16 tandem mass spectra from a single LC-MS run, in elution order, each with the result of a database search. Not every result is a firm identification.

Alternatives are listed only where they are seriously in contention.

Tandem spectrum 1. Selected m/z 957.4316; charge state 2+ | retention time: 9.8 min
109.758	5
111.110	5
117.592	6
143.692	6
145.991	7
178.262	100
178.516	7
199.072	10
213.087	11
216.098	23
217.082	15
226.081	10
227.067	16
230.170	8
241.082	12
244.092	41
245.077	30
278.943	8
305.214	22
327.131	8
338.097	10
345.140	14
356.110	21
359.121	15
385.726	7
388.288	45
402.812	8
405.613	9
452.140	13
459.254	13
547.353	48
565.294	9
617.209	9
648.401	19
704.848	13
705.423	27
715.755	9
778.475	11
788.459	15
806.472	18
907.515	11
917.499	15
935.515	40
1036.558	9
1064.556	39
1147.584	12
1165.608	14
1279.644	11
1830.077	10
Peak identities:
216.10	int(NT)
244.09	y2-H2O
245.08	y2-NH3
305.21	tag ion
327.13	int(ETN-H2O)
345.14	int(ETN)
359.12	y3-H2O
547.35	b2
617.21	y5-H2O
648.40	b3
704.85	b10^2
705.42	b4
778.48	a5
788.46	b5-H2O
806.47	b5
907.52	a6
917.50	b6-H2O
935.52	b6
1036.56	a7
1064.56	b7
1147.58	b8-H2O
1165.61	b8
1279.64	b9
Proposed sequence: K[TMTpro]NTGTEETNEEDEN (98%)
PTMs: a TMTpro tag on K1 | Calculated monoisotopic mass: 1912.8459 Da | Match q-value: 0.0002 | Protein: Guanylate cyclase soluble subunit beta-1 (Gucy1b1, O54865) | Protein's organism: Mus musculus | Observed mass: 1912.849 Da

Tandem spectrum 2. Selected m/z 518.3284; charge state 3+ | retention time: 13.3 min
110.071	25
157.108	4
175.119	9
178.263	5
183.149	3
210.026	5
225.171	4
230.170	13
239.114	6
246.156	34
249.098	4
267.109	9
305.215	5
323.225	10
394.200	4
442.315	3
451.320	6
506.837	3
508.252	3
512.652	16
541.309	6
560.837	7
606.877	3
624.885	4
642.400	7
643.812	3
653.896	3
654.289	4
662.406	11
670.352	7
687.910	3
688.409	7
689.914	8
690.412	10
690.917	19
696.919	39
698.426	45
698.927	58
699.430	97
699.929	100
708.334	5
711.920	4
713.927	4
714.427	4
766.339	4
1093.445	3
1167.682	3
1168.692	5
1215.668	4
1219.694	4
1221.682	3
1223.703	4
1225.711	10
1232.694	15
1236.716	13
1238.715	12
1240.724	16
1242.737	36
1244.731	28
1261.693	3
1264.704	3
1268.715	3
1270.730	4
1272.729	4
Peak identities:
305.22	tag ion
442.32	y2^2
451.32	y1
506.84	y3^2
512.65	precursor-NH3^3
541.31	b5
606.88	y5^2
642.40	y6^2
670.35	b6
Proposed sequence: RIAAEEK[TMTpro]K[TMTpro] (90%)
PTMs: a TMTpro tag on K7 and a TMTpro tag on K8 | Calculated monoisotopic mass: 1551.9594 Da | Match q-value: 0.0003 | Protein: ATP synthase F(0) complex subunit e, mitochondrial (Atp5me, Q06185) | Protein's organism: Mus musculus | Observed mass: 1551.963 Da

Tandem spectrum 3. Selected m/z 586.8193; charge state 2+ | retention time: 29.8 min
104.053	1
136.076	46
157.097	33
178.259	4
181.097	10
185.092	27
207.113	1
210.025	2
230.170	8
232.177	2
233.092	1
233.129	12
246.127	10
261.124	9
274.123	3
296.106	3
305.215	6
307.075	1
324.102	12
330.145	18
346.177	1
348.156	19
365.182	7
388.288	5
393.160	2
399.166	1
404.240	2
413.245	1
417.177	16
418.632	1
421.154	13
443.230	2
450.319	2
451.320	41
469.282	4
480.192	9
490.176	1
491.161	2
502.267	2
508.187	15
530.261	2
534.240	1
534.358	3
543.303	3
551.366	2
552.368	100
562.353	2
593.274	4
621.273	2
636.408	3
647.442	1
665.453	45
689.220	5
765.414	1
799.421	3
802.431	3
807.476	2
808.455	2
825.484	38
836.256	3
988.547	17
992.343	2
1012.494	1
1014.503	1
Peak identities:
136.08	Imm-Y
157.10	a2
185.09	b2
233.13	int(PY-CO)
246.13	int(C[Carbamidomethyl]I-CO)
261.12	int(PY)
274.12	int(C[Carbamidomethyl]I)
296.11	int(YC[Carbamidomethyl]-CO)
305.22	tag ion
324.10	int(YC[Carbamidomethyl])
330.15	b3-H2O
348.16	b3
404.24	y4-H2O^2
413.25	y4^2
421.15	int(PYC[Carbamidomethyl])
451.32	y1
480.19	a4
490.18	b4-H2O
508.19	b4
534.24	int(PYC[Carbamidomethyl]I)
534.36	y2-H2O
543.30	y6^2
552.37	y2
593.27	a5
621.27	b5
647.44	y3-H2O
665.45	y3
807.48	y4-H2O
808.46	y4-NH3
825.48	y4
988.55	y5
Proposed sequence: SPYC[Carbamidomethyl]ITK[TMTpro] (99%)
PTMs: carbamidomethylation on C4 and a TMTpro tag on K7 | Calculated monoisotopic mass: 1171.6232 Da | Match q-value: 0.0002 | Protein: D-beta-hydroxybutyrate dehydrogenase, mitochondrial (Bdh1, Q80XN0) | Protein's organism: Mus musculus | Observed mass: 1171.624 Da

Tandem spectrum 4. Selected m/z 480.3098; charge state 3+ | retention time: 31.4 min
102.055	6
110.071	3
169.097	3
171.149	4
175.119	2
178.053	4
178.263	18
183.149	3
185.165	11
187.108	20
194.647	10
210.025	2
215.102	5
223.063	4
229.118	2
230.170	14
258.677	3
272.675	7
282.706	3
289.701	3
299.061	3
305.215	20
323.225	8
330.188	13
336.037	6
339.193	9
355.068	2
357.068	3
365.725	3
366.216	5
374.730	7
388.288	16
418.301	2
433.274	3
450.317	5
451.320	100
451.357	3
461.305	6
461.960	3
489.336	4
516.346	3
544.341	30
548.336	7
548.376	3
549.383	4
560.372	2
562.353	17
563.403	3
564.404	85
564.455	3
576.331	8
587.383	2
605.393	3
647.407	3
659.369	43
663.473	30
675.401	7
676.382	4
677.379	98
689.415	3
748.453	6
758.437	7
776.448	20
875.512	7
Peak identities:
102.06	a1
187.11	int(DV-CO)
215.10	int(DV)
272.68	b2-H2O^2
282.71	y2^2
305.22	tag ion
330.19	b3-H2O^2
339.19	b3^2
451.32	y1
544.34	b2-H2O
548.34	int(K[TMTpro]D)
562.35	b2
564.40	y2
647.41	int(K[TMTpro]DV)
659.37	b3-H2O
663.47	y3
677.38	b3
748.45	a4
758.44	b4-H2O
776.45	b4
875.51	b5
Proposed sequence: EK[TMTpro]DVVIK[TMTpro] (95%)
PTMs: a TMTpro tag on K2 and a TMTpro tag on K7 | Calculated monoisotopic mass: 1437.9052 Da | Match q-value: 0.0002 | Protein: Leucine-rich PPR motif-containing protein, mitochondrial (Lrpprc, Q6PB66) | Protein's organism: Mus musculus | Observed mass: 1437.908 Da

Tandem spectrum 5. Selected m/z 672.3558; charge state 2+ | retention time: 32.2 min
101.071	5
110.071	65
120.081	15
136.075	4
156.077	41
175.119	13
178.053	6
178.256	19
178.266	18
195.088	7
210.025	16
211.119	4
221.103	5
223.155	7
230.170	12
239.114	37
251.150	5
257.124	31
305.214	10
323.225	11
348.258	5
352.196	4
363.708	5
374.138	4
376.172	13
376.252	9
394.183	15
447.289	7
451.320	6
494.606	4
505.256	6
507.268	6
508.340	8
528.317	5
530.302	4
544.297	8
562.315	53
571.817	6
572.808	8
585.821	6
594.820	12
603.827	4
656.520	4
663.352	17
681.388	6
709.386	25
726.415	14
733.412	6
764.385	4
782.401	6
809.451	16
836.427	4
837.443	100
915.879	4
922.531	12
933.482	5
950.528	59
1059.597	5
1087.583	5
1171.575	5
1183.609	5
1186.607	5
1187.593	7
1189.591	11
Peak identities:
101.07	Imm-Q
110.07	Imm-H
120.08	Imm-F
156.08	y1
223.16	int(LH-CO)
239.11	y2-H2O
251.15	int(LH)
257.12	y2
305.21	tag ion
348.26	a1
352.20	int(LHT)
376.17	y3-H2O
376.25	b1
394.18	y3
447.29	b2
507.27	y4
544.30	b7^2
562.32	b3
585.82	b8-H2O^2
594.82	b8^2
663.35	precursor-H2O^2
681.39	a4
709.39	b4
764.39	y6-H2O
782.40	y6
809.45	a5
837.44	b5
922.53	a6
950.53	b6
1059.60	a7
1087.58	b7
Proposed sequence: [TMTpro]-AADFQLHTH (99%)
PTMs: a TMTpro tag on the N-terminus | Calculated monoisotopic mass: 1342.6954 Da | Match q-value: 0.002 | Protein: Non-selective voltage-gated ion channel VDAC3 (Vdac3, Q60931) | Protein's organism: Mus musculus | Observed mass: 1342.697 Da

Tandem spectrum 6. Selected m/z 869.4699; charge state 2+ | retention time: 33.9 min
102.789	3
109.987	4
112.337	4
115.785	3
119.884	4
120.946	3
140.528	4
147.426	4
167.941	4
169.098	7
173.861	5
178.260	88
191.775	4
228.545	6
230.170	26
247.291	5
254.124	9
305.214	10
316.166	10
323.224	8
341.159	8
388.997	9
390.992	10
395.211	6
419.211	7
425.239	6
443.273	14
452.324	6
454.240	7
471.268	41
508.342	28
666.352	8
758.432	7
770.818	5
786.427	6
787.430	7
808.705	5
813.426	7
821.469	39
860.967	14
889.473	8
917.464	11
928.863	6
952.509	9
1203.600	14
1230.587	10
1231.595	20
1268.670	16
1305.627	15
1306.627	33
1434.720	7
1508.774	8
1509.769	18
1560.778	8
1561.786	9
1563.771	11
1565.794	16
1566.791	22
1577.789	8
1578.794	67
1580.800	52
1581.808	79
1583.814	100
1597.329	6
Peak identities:
305.21	tag ion
443.27	a4
454.24	b4-NH3
471.27	b4
508.34	y2
758.43	a7
786.43	b7
821.47	y5
889.47	a8
917.46	b8
952.51	y6
1230.59	b11
Proposed sequence: ISNRPAFMPSEGK[TMTpro] (70%)
Observed mass: 1736.925 Da

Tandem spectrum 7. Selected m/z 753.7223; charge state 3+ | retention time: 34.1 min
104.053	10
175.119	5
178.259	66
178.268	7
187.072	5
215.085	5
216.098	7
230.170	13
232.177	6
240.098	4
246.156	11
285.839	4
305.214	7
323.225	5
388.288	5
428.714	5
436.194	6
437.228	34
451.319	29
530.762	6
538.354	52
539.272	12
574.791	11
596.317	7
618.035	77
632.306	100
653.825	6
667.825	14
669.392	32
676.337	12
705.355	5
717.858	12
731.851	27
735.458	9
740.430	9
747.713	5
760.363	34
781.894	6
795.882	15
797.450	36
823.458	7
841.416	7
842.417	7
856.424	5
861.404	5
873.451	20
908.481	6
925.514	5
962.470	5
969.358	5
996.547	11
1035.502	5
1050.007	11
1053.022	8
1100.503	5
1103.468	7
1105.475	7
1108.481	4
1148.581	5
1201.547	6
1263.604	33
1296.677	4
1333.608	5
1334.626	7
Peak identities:
104.05	Imm-M
187.07	int(AD)
305.21	tag ion
428.71	b5-NH3^2
437.23	b5^2
451.32	y1
530.76	b7-NH3^2
538.35	y2
539.27	b7^2
574.79	b8^2
632.31	b9^2
667.83	b10^2
669.39	y3
731.85	b11^2
740.43	y4
747.71	precursor-H2O^3
760.36	b12^2
795.88	b13^2
797.45	y5
856.42	b5-NH3
861.40	b14^2
873.45	b5
908.48	y6-NH3
925.51	y6
996.55	y7
1148.58	b8
1263.60	b9
Proposed sequence: [TMTpro]-RH[Oxidation]SGDFGADAQGAMSK[TMTpro] (70%)
Observed mass: 2258.145 Da

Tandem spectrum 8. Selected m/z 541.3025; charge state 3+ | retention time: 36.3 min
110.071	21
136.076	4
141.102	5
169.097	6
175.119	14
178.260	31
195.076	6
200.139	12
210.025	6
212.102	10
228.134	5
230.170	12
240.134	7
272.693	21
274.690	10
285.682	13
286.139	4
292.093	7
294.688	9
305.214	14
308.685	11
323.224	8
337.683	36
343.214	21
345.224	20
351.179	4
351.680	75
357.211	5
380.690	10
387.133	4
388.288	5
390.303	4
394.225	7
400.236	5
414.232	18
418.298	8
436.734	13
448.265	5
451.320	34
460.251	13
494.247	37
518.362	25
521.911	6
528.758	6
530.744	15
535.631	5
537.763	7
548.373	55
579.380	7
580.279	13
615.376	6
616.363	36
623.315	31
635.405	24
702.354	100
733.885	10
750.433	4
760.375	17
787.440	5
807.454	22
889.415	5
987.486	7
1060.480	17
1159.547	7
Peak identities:
110.07	Imm-H
136.08	Imm-Y
274.69	y2^2
286.14	int(LGD)
305.21	tag ion
351.68	b3^2
436.73	b5^2
451.32	y1
494.25	b6^2
528.76	b7-H2O^2
537.76	b7^2
548.37	y2
635.41	y3
702.35	b3
750.43	y4
807.45	y5
987.49	b6
Proposed sequence: [TMTpro]-YD[Dehydrated]HLGDSPK[TMTpro] (85%)
PTMs: a TMTpro tag on the N-terminus, dehydration on D2 and a TMTpro tag on K9 | Calculated monoisotopic mass: 1620.8757 Da | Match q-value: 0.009 | Protein: NADH-ubiquinone oxidoreductase 75 kDa subunit, mitochondrial (Ndufs1, Q91VD9) | Protein's organism: Mus musculus | Observed mass: 1620.886 Da

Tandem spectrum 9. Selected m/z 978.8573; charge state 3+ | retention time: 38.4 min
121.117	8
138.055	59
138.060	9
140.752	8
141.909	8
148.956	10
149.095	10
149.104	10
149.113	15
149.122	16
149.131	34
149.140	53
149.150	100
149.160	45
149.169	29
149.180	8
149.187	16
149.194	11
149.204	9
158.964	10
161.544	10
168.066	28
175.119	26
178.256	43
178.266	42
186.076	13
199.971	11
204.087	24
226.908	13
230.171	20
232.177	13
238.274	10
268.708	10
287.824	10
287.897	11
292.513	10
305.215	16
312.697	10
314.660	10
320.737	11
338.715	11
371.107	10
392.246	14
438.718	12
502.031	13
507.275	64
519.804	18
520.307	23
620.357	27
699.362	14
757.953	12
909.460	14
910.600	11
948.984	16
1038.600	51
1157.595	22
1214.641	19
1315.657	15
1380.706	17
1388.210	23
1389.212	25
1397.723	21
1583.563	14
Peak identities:
175.12	y1
305.22	tag ion
392.25	b1
507.28	b2
519.80	y6^2
520.31	y6^2+i
620.36	b3
1038.60	y6
1157.60	y15^2
Proposed sequence: [TMTpro]-SDLPGSEK[TMTpro]DNEDGSTWK[TMTpro]R at M+1 (70%)
Observed mass: 2933.550 Da (M+1 peak)

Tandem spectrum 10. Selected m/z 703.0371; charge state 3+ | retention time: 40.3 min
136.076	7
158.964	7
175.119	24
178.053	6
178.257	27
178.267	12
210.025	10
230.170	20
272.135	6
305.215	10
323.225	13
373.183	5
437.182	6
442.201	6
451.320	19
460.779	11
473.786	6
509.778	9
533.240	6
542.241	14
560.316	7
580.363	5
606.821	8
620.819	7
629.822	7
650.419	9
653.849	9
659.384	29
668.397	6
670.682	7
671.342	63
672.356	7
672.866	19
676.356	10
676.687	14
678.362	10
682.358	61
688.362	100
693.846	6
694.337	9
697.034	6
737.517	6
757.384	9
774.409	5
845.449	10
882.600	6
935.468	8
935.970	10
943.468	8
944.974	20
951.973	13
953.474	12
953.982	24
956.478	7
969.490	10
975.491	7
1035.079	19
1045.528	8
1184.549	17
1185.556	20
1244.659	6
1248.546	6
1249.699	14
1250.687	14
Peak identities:
175.12	y1
272.14	y2-NH3
305.22	tag ion
533.24	y10-H2O^2
542.24	y10^2
560.32	y5
659.38	y6
697.03	precursor-H2O^3
737.52	b1
757.38	y7-NH3
774.41	y7
845.45	y8
Proposed sequence: [TMTpro]-K[TMTpro]ATDAEADVASLNR, carrying a calcium ion in place of two protons (+37.947 Da) at an undetermined site (40%)
Observed mass: 2106.089 Da

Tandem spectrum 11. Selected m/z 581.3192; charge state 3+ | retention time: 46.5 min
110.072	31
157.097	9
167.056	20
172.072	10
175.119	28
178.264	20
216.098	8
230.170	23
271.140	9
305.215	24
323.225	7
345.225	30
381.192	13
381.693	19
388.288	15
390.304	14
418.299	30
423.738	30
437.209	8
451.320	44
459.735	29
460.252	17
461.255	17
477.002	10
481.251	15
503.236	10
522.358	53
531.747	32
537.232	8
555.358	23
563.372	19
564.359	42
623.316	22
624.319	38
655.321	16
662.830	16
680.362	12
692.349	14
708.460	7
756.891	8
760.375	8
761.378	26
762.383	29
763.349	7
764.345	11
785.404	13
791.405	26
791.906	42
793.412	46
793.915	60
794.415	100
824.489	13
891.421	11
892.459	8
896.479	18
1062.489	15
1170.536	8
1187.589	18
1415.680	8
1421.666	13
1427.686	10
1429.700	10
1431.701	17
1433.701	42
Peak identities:
110.07	Imm-H
305.22	tag ion
390.30	a1
418.30	b1
423.74	y4^2
451.32	y1
481.25	y5^2
555.36	b2
662.83	y8^2
896.48	b5
1187.59	y7
Proposed sequence: [TMTpro]-LHPEDFPEK[TMTpro] plus a sodium ion in place of a proton (+21.982 Da), site not determined (90%)
Protein: NADH dehydrogenase [ubiquinone] 1 subunit C2 (Ndufc2, Q9CQ54) | Protein's organism: Mus musculus | Observed mass: 1740.936 Da

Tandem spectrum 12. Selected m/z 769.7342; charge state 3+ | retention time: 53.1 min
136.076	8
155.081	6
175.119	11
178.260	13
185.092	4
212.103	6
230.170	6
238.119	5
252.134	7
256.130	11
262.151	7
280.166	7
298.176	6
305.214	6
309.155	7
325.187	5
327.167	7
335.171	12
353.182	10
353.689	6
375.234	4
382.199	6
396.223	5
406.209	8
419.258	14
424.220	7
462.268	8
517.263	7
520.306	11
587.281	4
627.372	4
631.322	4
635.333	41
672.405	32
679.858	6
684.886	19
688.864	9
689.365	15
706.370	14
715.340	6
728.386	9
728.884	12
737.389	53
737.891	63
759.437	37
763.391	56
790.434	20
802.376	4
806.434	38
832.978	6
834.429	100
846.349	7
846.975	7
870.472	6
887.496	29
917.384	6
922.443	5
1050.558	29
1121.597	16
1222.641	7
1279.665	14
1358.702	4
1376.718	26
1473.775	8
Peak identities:
136.08	Imm-Y
155.08	int(PG)
175.12	y1
185.09	int(SP)
238.12	int(PGT-H2O)
252.13	int(PPG)
256.13	int(PGT)
262.15	y2
280.17	int(SPL-H2O)
298.18	int(SPL)
305.21	tag ion
327.17	int(PGTA)
353.18	int(PPGT)
375.23	y3
419.26	b1
424.22	int(PPGTA)
462.27	y4
520.31	b2
587.28	int(PPGTAY)
635.33	b3
672.41	y6
679.86	y13-H2O^2
688.86	y13^2
706.37	b4
728.39	y14-H2O^2
728.88	y14-H2O^2+i
737.39	y14^2
737.89	y14^2+i
759.44	y7
763.39	b5
806.43	a6
834.43	b6
870.47	y8-NH3
887.50	y8
1050.56	y9
1121.60	y10
1222.64	y11
1279.67	y12
1358.70	y13-H2O
1376.72	y13
1473.78	y14
Proposed sequence: [TMTpro]-NTN[Deamidated]AGAPPGTAYQSPLSLSR (99%)
PTMs: a TMTpro tag on the N-terminus and deamidation on N3 | Calculated monoisotopic mass: 2306.1827 Da | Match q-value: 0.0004 | Protein: 2-oxoglutarate dehydrogenase complex component E1 (Ogdh, Q60597) | Protein's organism: Mus musculus | Observed mass: 2306.181 Da

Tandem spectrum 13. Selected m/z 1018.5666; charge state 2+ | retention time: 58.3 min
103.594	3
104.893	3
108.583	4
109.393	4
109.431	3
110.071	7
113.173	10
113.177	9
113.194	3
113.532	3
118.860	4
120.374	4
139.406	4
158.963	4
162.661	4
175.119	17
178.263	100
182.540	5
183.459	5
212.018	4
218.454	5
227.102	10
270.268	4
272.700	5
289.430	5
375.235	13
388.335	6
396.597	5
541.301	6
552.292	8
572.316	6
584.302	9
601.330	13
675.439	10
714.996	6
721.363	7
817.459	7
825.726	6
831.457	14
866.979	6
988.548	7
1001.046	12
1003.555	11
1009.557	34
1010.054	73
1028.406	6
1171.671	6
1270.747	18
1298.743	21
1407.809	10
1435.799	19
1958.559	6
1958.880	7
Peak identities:
110.07	Imm-H
175.12	y1
227.10	int(PE)
375.24	y3
572.32	b6
584.30	y5-NH3
601.33	y5
721.36	y6-NH3
831.46	b17^2
1009.56	precursor-H2O^2
1010.05	precursor-NH3^2
1270.75	a14
1298.74	b14
1407.81	y13
1435.80	b15
Proposed sequence: RTGIGSGLSLSGIVHPELSR (85%)
PTMs: none | Calculated monoisotopic mass: 2035.1174 Da | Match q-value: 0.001 | Protein: Very long-chain specific acyl-CoA dehydrogenase, mitochondrial (Acadvl, P50544) | Protein's organism: Mus musculus | Observed mass: 2035.119 Da

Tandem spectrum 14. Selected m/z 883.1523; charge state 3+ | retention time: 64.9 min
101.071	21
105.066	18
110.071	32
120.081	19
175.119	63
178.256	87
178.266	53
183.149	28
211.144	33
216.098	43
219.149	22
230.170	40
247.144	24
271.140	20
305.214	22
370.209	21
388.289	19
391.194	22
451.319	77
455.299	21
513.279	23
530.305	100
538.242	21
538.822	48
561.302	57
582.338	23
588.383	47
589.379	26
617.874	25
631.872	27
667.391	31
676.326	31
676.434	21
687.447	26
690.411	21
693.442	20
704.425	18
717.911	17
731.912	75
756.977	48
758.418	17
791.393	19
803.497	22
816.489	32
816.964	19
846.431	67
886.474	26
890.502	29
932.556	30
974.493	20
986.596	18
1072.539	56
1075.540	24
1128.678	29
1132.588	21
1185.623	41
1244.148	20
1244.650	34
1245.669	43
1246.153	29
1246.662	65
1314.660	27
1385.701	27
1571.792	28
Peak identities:
101.07	Imm-Q
110.07	Imm-H
175.12	y1
305.21	tag ion
513.28	y4-NH3
530.31	y4
538.82	b4^2
582.34	b5^2
631.87	b6^2
667.39	b7^2
731.91	b8^2
758.42	y6
816.96	b10^2
886.47	y7
1072.54	y9
1185.62	y10
1314.66	y11
1385.70	y12
1571.79	y14
Proposed sequence: [TMTpro]-K[TMTpro]H[Oxidation]ADSVAELGEQIDNLQR (70%)
Observed mass: 2646.435 Da

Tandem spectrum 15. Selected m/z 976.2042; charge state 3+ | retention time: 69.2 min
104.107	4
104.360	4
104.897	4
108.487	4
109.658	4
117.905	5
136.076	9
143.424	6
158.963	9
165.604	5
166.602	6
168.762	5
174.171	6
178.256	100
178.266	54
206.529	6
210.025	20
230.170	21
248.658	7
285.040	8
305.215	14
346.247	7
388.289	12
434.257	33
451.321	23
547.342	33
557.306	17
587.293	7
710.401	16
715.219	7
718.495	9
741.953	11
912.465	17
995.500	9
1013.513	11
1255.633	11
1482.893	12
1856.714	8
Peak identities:
136.08	Imm-Y
305.22	tag ion
434.26	b1
451.32	y1
547.34	b2
710.40	b3
741.95	y7^2
912.47	b5
995.50	b6-H2O
1013.51	b6
1255.63	b8
1482.89	y7
Proposed sequence: [TMTpro]-EIYSDTLESTPMLEK[TMTpro]EK[TMTpro] at M+1 (99%)
PTMs: a TMTpro tag on the N-terminus, a TMTpro tag on K15 and a TMTpro tag on K17 | Calculated monoisotopic mass: 2924.5874 Da | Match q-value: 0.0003 | Protein: Inositol polyphosphate-5-phosphatase A (Inpp5a, Q7TNC9) | Protein's organism: Mus musculus | Observed mass: 2925.591 Da (M+1 peak)

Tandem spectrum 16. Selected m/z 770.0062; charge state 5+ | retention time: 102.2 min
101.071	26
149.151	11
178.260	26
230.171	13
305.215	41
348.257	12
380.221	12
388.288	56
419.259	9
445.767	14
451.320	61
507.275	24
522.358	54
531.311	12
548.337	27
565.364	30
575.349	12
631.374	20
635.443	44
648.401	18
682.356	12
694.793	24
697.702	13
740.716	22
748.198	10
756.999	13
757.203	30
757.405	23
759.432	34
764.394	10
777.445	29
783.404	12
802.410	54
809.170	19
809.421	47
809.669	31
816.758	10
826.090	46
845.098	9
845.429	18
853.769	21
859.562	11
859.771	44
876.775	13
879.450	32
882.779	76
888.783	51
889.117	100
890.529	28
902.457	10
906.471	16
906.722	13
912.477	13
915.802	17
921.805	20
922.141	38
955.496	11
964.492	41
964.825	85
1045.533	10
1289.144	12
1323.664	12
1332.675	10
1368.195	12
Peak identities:
101.07	Imm-Q
305.22	tag ion
451.32	y1
507.28	b2
548.34	y2-NH3
565.36	y2
648.40	y3-CH4SO
682.36	b9^2
697.70	b15^3
740.72	b16^3
757.00	precursor-CH4SO^5
757.20	precursor-CH4SO^5+i
757.41	precursor-CH4SO^5+2i
764.39	b17^3
777.45	y4-CH4SO
783.40	b18^3
802.41	b19^3
826.09	b20^3
859.77	b21^3
888.78	b22^3
889.12	b22^3+i
890.53	y5-CH4SO
921.81	b23^3
922.14	b23^3+i
964.49	b24^3
964.83	b24^3+i
1289.14	b21^2
1323.66	b22-H2O^2
1332.68	b22^2
Proposed sequence: [TMTpro]-SDLSRELEEISERLEEAGGATSVQIEM[Oxidation]NK[TMTpro] at M+1 (98%)
PTMs: a TMTpro tag on the N-terminus, oxidation on M27 and a TMTpro tag on K29 | Calculated monoisotopic mass: 3843.9657 Da | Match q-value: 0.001 | Observed mass: 3844.995 Da (M+1 peak)

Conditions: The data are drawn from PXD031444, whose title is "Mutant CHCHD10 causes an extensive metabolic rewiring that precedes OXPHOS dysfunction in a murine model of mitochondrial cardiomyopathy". The sample was obtained from Mus musculus. Recorded for this sample: material: heart. Peptides were generated by digestion with trypsin. Instrument: Orbitrap Fusion Lumos; fragmentation: HCD.